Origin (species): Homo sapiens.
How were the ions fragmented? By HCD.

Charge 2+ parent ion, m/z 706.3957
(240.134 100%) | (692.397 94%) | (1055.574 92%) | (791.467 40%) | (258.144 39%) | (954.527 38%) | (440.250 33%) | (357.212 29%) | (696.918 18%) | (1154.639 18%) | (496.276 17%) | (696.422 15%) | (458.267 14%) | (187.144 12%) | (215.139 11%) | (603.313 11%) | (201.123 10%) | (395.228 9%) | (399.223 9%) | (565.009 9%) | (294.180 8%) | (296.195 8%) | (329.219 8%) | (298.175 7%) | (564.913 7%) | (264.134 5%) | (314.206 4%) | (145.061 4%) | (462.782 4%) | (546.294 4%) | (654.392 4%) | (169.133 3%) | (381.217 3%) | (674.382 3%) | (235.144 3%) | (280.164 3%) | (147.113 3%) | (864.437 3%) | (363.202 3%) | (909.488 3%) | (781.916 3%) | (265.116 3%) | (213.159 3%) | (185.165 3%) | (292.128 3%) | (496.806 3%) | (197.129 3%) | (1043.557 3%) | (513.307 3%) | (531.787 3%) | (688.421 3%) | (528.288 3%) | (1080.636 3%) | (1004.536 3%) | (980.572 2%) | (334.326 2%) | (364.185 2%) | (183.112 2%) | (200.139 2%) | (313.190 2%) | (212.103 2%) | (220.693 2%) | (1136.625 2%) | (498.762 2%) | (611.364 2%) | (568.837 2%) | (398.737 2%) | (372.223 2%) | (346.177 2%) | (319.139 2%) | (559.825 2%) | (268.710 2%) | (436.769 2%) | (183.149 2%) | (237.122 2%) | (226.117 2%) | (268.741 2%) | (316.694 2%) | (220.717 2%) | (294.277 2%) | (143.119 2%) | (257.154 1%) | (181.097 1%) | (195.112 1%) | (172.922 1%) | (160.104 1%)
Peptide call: [Carbamyl]-TLVTYVPVTTFK
Assignment confidence: very strong, 99%
Could also be: n/a
Modified residues: carbamylation on the N-terminus
Chemical formula: C67H106N14O19
Calculated mass: 1410.7759 Da
Precursor error: +0.7 ppm
Intensity explained: 77%
Backbone bonds with an ion: 10 of 11
Assignments:
145.06 → b1
147.11 → y1
169.13 → int(VP-CO)
183.11 → int(VT-H2O)
185.17 → int(LV-CO)
197.13 → int(VP)
201.12 → int(VT)
213.16 → int(LV)
237.12 → int(TY-CO)
240.13 → b2-H2O
258.14 → b2
265.12 → int(TY)
280.16 → int(PVT-H2O)
294.18 → y2
296.20 → int(VPV)
298.18 → int(PVT)
314.21 → int(LVT)
329.22 → a3
346.18 → int(VTY-H2O)
357.21 → b3
364.19 → int(VTY)
395.23 → y3
399.22 → int(PVTT)
440.25 → b4-H2O
496.28 → y4
528.29 → y9 2+
546.29 → int(PVTTF)
603.31 → b5-H2O
674.38 → y6-H2O
692.40 → y6
791.47 → y7
954.53 → y8
1055.57 → y9
1136.63 → y10-H2O
1154.64 → y10